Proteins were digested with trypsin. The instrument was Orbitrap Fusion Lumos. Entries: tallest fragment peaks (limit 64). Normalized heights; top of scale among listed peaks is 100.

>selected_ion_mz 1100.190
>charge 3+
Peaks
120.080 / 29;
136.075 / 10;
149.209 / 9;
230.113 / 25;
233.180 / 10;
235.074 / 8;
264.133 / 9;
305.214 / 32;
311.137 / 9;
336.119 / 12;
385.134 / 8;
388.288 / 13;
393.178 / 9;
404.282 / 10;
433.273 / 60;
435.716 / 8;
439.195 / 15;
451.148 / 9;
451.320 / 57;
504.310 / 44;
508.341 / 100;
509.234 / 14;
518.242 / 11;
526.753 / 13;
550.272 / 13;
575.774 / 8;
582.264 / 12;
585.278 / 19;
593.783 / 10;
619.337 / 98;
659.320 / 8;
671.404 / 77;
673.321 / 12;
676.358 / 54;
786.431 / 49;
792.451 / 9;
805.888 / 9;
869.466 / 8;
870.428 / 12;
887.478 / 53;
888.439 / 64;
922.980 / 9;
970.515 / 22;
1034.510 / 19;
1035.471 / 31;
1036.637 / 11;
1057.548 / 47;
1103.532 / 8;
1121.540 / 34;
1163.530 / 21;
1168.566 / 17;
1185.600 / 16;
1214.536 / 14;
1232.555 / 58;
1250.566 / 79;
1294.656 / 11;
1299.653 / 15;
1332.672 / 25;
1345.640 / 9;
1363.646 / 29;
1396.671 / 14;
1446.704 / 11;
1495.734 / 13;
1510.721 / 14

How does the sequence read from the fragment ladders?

Converting the precursor at m/z 1100.190 (3+) to neutral mass gives 3297.548 Da.

In the y series, reading runs from the C-terminus and begins at water plus a proton (19.018):
y1 451.320: +432.302 = K(+304.21)
y2 508.341: +57.021 = G
y3 671.404: +163.063 = Y
y4 786.431: +115.027 = D
y5 887.478: +101.047 = T
y6 1034.510: +147.032 = M(+15.99)
y7 1121.540: +87.030 = S
y9 1396.671: +275.131 = a gap that could be F + Q
Step from the last y ion to MH+: 1901.88 = a stretch of undetermined residues

Here is the b series, read from the N-terminus and starting from a proton (1.007):
b1 433.273: +432.266 = Q with the terminal +304.21
b2 504.310: +71.037 = A
b3 619.337: +115.027 = D
b4 676.358: +57.021 = G
b6 888.439: +212.081 = a gap that could be D + P
b7 1035.471: +147.032 = M(+15.99)
b8 1163.530: +128.059 = Q
b9 1250.566: +87.036 = S
b10 1363.646: +113.080 = L/I
b11 1510.721: +147.075 = F

b 1510.721 plus y 1396.671 differs from the neutral mass plus two protons by 392.17 = a stretch of undetermined residues

Result: (tmtpro)-QADG[212.081 Da]M(ox)QSLF[392.17 Da][275.131 Da]SM(ox)TDYGK(tmtpro), incomplete where a mass is shown. Leu and Ile weigh the same, so both are written L.

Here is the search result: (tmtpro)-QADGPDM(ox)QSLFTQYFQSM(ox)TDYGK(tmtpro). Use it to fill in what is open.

212.081 = PD (calculated 212.080)
392.17 = TQY (calculated 392.170)
275.131 = FQ (calculated 275.127)
Peptide mass: 3297.546 Da (calculated).

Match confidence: high
Interpreted peaks: 120.080 [imm(F)], 136.075 [imm(Y)], 230.113 [internal TQ], 235.074 [internal SM(ox)], 305.214 [cleaved tag], 311.137 [internal YF], 336.119 [internal DYG], 385.134 [internal DGPD], 393.178 [internal TQY], 433.273 [b1+], 439.195 [internal QYF], 451.148 [internal SM(ox)TD], 451.320 [y1+], 504.310 [b2+], 508.341 [y2+], 619.337 [b3+], 671.404 [y3+], 676.358 [b4+], 786.431 [y4+], 869.466 [y5-H2O+], 870.428 [b6-H2O+], 887.478 [y5+], 888.439 [b6+], 970.515 [y6-CH4SO+], 1034.510 [y6+], 1035.471 [b7+], 1057.548 [y7-CH4SO+], 1103.532 [y7-H2O+], 1121.540 [y7+], 1163.530 [b8+], 1185.600 [y8-CH4SO+], 1232.555 [b9-H2O+], 1250.566 [b9+], 1299.653 [b10-CH4SO+], 1332.672 [y9-CH4SO+], 1345.640 [b10-H2O+], 1363.646 [b10+], 1396.671 [y9+], 1495.734 [y10-CH4SO+], 1510.721 [b11+]